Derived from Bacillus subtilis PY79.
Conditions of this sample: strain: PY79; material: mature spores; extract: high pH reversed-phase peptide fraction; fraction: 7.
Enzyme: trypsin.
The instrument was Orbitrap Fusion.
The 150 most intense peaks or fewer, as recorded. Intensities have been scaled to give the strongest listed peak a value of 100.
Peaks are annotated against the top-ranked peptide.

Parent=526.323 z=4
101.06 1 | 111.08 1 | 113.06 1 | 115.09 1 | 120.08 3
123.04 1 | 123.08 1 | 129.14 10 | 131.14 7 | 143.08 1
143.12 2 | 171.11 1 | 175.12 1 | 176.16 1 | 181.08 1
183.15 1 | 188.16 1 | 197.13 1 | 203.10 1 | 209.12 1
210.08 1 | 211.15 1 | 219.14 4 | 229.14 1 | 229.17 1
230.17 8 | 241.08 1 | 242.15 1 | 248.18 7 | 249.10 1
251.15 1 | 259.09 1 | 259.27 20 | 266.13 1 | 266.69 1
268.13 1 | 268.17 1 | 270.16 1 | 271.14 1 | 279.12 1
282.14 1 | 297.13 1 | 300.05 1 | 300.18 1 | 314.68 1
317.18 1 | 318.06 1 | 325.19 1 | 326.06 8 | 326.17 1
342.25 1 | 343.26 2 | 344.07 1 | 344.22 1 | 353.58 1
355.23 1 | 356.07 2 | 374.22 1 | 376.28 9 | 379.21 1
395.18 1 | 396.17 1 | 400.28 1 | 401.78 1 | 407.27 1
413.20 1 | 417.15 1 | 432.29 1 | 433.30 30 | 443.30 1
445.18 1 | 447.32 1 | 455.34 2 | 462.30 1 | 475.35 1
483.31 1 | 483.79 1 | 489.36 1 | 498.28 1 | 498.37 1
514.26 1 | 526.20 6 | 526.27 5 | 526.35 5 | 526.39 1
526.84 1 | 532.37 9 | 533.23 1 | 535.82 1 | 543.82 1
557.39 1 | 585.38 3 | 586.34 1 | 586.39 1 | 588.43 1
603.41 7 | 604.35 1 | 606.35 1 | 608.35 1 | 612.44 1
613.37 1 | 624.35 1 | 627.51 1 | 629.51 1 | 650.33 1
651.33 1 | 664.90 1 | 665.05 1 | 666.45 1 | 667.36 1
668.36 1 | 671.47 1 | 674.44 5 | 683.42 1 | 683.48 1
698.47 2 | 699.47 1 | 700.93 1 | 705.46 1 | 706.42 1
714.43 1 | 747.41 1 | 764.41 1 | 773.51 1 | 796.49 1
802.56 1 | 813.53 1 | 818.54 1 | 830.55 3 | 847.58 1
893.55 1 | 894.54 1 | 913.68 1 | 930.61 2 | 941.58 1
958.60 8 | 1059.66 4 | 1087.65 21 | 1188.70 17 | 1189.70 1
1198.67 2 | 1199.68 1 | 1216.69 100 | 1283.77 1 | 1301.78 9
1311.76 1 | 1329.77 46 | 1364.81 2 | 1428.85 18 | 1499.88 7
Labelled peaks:
376.28 → y1 +K[TMT6plex]
433.30 → y2 +G
532.37 → y3 +V
266.69 → y3^2
603.41 → y4 +A
674.44 → y5 +A
773.51 → y6 +V
612.44 → b3 +[TMT6plex]-RLI
683.48 → b4 +A
830.55 → b5 +F
958.60 → b6 +Q
1087.65 → b7 +E
1216.69 → b8 +E
1329.77 → b9 +I
1428.85 → b10 +V
1499.88 → b11 +A
666.45 → b4-17
407.27 → b5-17^2
941.58 → b6-17
535.82 → b7-17^2
1198.67 → b8-18
1311.76 → b9-18
802.56 → a5
930.61 → a6
1059.66 → a7
1188.70 → a8
1301.78 → a9
115.09 → int. AA-28
143.08 → int. AA
143.12 → int. VA-28
171.11 → int. VA
241.08 → int. EE-18
242.15 → int. VAA
259.09 → int. EE
355.23 → int. IVAA
120.08 → imm F
230.17 → whole tag
129.14 → tag reporter
131.14 → tag reporter
1189.70 → a8+i
1199.68 → b8-18+i
Peptide call: [TMT6plex]-RLIAFQEEIVAAVGK[TMT6plex]
Certainty: 99%
Modifications: a TMT 6/10/11-plex tag on the N-terminus and a TMT 6/10/11-plex tag on K15
Elemental formula: C91[13C]8H166N22[15N]2O25
Calculated monoisotopic mass: 2101.2665 Da
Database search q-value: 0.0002
Protein match: Polyribonucleotide nucleotidyltransferase (pnp, P50849)
Organism: Bacillus subtilis
Precursor neutral mass: 2101.263 Da
Residues whose order the peaks leave open: R1-I3